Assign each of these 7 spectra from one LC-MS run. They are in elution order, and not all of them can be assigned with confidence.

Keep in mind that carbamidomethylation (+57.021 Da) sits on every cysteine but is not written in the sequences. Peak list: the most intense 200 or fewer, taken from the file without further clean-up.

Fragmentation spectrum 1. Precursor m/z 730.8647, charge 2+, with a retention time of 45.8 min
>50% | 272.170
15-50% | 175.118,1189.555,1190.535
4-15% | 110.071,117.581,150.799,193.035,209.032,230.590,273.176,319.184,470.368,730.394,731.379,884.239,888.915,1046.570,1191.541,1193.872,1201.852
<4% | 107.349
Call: FAECLRPLSDPR (confidence 60%)
Annotation:
| m/z | ion |
|---|---|
| 175.118 | y1 |
| 272.170 | y2 |
| 273.176 | y2 isotope |
| 1189.555 | b10 |

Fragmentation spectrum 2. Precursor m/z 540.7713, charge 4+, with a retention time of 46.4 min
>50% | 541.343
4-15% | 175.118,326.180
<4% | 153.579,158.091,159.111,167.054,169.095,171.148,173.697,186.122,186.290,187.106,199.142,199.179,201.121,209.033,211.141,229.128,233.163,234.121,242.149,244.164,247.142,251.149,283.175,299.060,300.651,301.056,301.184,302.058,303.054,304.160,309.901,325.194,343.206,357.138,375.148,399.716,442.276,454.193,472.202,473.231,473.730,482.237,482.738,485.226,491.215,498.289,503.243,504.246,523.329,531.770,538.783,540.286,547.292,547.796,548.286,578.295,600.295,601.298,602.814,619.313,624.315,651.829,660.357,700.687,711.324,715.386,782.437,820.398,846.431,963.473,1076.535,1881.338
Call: LLHDHVTM[Oxidation]LQNIEPPGSDK (confidence 90%)
Annotation:
| m/z | ion |
|---|---|
| 199.179 | a2 |
| 300.651 | y6^2+ |
| 357.138 | int(PGSD) |
| 399.716 | b7-H2O^2+ |
| 454.193 | int(PPGSD) |
| 473.231 | b8-H2O^2+ |
| 473.730 | b8-H2O^2+ isotope |
| 482.237 | b8^2+ |
| 482.738 | b8^2+ isotope |
| 485.226 | y5-H2O |
| 503.243 | y5 |
| 504.246 | y5 isotope |
| 538.783 | b9^2+ |
| 600.295 | y6 |
| 601.298 | y6 isotope |
| 602.814 | b10^2+ |
| 711.324 | y7-H2O |
| 715.386 | b6 |
| 963.473 | b8 |
| 1076.535 | b9 |

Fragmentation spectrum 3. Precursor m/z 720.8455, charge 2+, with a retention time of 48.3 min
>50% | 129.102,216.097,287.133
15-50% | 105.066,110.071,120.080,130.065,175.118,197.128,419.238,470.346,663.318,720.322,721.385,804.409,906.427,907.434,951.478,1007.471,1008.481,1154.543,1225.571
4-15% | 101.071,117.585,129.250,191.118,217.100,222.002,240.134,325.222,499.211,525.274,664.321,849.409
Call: SQAFTGSVAQAMSR (confidence 90%)
Annotation:
| m/z | ion |
|---|---|
| 101.071 | Q immonium |
| 120.080 | F immonium |
| 175.118 | y1 |
| 216.097 | b2 |
| 217.100 | b2 isotope |
| 287.133 | b3 |
| 663.318 | y6 |
| 664.321 | y6 isotope |
| 849.409 | b9 |
| 906.427 | y9 |
| 907.434 | y9 isotope |
| 1154.543 | y11 |

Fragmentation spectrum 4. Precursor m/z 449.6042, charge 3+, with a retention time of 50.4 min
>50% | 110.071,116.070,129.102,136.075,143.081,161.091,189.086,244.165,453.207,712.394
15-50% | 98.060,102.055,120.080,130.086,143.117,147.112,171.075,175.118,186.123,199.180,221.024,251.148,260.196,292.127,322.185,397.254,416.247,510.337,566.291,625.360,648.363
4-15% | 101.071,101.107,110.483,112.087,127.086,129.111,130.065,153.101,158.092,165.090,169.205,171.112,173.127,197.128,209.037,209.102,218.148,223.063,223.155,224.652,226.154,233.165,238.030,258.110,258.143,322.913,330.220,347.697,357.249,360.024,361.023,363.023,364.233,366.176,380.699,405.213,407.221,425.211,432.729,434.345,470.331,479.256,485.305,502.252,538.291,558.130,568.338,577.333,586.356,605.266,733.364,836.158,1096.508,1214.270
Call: KTVSIGIYQLPK (confidence 90%)
Annotation:
| m/z | ion |
|---|---|
| 101.071 | Q immonium |
| 101.107 | a1 |
| 129.102 | y1-H2O |
| 130.086 | y1-NH3 |
| 136.075 | Y immonium |
| 147.112 | y1 |
| 226.154 | y2-H2O |
| 244.165 | y2 |
| 357.249 | y3 |
| 416.247 | b4 |
| 485.305 | y4 |
| 568.338 | b6-H2O |
| 586.356 | b6 |
| 648.363 | y5 |

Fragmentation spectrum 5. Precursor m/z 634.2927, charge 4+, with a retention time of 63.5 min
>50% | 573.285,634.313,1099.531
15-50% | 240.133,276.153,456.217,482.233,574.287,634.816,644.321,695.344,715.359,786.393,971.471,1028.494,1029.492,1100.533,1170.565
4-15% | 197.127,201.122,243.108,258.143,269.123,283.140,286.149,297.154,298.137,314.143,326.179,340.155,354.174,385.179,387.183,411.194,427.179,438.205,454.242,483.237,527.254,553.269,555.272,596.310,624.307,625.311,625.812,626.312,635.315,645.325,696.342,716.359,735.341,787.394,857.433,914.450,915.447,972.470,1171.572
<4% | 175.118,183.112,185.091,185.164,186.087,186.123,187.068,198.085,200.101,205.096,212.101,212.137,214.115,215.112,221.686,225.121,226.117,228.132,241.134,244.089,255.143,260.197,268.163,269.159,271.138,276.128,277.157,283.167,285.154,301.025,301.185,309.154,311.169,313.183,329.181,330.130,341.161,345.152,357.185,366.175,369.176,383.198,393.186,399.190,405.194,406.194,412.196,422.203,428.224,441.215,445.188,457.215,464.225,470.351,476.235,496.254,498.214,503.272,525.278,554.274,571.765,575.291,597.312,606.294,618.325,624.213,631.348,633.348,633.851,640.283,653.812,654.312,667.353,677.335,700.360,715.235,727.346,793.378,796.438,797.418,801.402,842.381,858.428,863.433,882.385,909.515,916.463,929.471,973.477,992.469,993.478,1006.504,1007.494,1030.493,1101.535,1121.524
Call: GQAAQLAYCGDKNYDIAADAYQK (confidence 60%)
Annotation:
| m/z | ion |
|---|---|
| 186.087 | b2 |
| 255.143 | y4^2+ |
| 258.143 | y2-NH3 |
| 428.224 | a5 |
| 438.205 | b5-H2O |
| 456.217 | b5 |
| 606.294 | y5-H2O |
| 624.307 | y5 |
| 625.311 | y5 isotope |
| 626.312 | y5 2nd isotope |
| 677.335 | y6-H2O |
| 695.344 | y6 |
| 696.342 | y6 isotope |
| 786.393 | b8-NH3 |
| 787.394 | b8-NH3 isotope |

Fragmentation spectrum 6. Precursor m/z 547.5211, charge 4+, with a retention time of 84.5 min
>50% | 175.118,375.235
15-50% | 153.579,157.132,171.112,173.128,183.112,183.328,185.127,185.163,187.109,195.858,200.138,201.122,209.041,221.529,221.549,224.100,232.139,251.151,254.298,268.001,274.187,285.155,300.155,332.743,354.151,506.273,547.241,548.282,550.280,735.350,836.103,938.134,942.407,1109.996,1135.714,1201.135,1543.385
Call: VANLYDMIHPNALDNMTVR (confidence 90%)
Annotation:
| m/z | ion |
|---|---|
| 171.112 | b2 |
| 175.118 | y1 |
| 274.187 | y2 |
| 285.155 | b3 |
| 300.155 | int(ALD) |
| 375.235 | y3 |
| 506.273 | y4 |
| 735.350 | y6 |

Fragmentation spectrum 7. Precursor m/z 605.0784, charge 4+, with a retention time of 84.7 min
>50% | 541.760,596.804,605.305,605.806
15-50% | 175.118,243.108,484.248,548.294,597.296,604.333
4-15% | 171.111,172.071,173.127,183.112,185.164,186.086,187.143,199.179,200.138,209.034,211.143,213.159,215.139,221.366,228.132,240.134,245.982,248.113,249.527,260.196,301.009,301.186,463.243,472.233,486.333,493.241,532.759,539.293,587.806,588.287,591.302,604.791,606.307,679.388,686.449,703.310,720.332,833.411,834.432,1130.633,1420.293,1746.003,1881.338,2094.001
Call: QHPDLELVAGNIATAEAAKDLLK (confidence 90%)
Annotation:
| m/z | ion |
|---|---|
| 187.143 | y3^2+ |
| 248.113 | b2-H2O |
| 260.196 | y2 |
| 587.806 | b11^2+ |
| 679.388 | y13^2+ |
| 703.310 | b6-NH3 |
| 720.332 | b6 |
| 833.411 | b7 |
| 1130.633 | y11 |

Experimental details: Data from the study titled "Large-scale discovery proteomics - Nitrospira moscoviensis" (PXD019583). The origin of the sample is Nitrospira moscoviensis. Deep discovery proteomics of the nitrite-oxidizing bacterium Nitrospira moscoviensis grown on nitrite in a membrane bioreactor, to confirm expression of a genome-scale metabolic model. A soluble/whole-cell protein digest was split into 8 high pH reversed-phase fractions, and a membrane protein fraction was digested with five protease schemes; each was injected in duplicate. Experimental condition: run type: fraction series; strain: M-1; genome: NZ_CP011801.1; material: cells; medium: NOB mineral salts medium with nitrite; setting: membrane bioreactor, steady state; extract: soluble protein fraction, high pH reversed-phase fractionated; fraction: high pH fraction 6. The digesting enzyme was trypsin. MS/MS acquired on Q Exactive.